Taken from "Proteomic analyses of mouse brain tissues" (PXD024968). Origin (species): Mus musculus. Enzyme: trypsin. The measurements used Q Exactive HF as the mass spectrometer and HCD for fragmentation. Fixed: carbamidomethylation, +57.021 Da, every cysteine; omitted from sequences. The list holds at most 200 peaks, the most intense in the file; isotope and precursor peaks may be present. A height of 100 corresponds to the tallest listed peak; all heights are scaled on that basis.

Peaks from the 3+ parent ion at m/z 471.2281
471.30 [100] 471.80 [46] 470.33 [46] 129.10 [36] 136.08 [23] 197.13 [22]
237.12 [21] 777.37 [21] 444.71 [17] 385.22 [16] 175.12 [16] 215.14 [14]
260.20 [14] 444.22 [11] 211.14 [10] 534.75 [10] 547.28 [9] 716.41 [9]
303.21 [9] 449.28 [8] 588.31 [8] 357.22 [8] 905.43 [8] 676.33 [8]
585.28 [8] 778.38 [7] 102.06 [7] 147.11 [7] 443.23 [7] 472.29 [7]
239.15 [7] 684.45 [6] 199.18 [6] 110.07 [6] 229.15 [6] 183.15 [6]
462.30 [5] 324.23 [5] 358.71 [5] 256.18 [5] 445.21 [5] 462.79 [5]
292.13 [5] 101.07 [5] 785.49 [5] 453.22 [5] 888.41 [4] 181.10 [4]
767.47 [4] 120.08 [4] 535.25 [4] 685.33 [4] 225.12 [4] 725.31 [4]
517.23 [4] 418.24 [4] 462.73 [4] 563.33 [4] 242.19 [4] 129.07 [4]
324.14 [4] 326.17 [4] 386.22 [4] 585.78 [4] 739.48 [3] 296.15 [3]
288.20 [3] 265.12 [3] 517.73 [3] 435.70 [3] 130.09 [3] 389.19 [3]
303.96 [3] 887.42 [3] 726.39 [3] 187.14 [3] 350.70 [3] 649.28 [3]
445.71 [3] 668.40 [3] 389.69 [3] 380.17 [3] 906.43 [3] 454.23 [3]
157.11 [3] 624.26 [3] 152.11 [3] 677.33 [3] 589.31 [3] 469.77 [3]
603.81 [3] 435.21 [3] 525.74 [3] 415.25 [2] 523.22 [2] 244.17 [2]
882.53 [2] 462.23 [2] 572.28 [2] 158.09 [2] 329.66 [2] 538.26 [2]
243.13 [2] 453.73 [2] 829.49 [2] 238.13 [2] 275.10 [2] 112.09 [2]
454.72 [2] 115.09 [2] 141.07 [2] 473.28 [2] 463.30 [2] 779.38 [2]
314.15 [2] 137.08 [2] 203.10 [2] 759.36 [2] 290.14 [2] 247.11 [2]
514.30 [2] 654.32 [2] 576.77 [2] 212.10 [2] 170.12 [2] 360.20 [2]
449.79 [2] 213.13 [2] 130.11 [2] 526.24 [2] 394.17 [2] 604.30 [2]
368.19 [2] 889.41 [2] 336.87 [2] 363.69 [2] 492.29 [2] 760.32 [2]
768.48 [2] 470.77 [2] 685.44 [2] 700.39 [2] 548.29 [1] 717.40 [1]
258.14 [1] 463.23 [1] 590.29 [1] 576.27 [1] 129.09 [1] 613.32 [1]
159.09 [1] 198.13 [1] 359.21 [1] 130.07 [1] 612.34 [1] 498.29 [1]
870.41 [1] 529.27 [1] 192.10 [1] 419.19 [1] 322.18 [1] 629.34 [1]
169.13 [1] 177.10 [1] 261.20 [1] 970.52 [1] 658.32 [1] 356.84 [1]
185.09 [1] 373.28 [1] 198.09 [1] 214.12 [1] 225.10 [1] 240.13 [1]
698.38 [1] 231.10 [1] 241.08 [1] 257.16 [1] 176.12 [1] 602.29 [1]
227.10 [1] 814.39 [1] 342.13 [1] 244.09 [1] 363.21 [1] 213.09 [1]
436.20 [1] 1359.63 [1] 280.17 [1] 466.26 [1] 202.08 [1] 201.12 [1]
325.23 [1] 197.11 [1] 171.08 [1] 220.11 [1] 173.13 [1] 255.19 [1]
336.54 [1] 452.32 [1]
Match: ELTYQTEEDRK (prob. 99%)
Calculated mass: 1410.6627 Da
Intensity explained: 30%
Backbone bonds with an ion: 9 of 10
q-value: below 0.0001
Assignments: 147.11 (y1), 303.21 (y2), 152.11 (y2(2+)), 418.24 (y3), 547.28 (y4), 676.33 (y5), 777.37 (y6), 389.19 (y6(2+)), 905.43 (y7), 453.22 (y7(2+)), 534.75 (y8(2+)), 356.84 (y8(3+)), 585.28 (y9(2+)), 243.13 (b2), 129.10 (y1-H2O), 130.09 (y1-NH3), 529.27 (y4-H2O), 658.32 (y5-H2O), 329.66 (y5-H2O(2+)), 759.36 (y6-H2O), 887.42 (y7-H2O), 888.41 (y7-NH3), 444.22 (y7-H2O(2+)), 444.71 (y7-NH3(2+)), 525.74 (y8-H2O(2+)), 576.27 (y9-H2O(2+)), 576.77 (y9-NH3(2+)), 225.12 (b2-H2O), 326.17 (b3-H2O), 102.06 (a1), 215.14 (a2), 101.07 (Imm-Q), 112.09 (Imm-R-NH3), 136.08 (Imm-Y), 130.11 (y1-H2O isotope), 137.08 (Imm-Y isotope), 389.69 (y6(2+) isotope), 445.21 (y7-NH3(2+) isotope), 445.71 (y7-NH3(2+) 2nd isotope), 453.73 (y7(2+) isotope), 526.24 (y8-H2O(2+) isotope), 535.25 (y8(2+) isotope), 548.29 (y4 isotope), 585.78 (y9(2+) isotope), 677.33 (y5 isotope), 778.38 (y6 isotope), 779.38 (y6 2nd isotope), 889.41 (y7-NH3 isotope)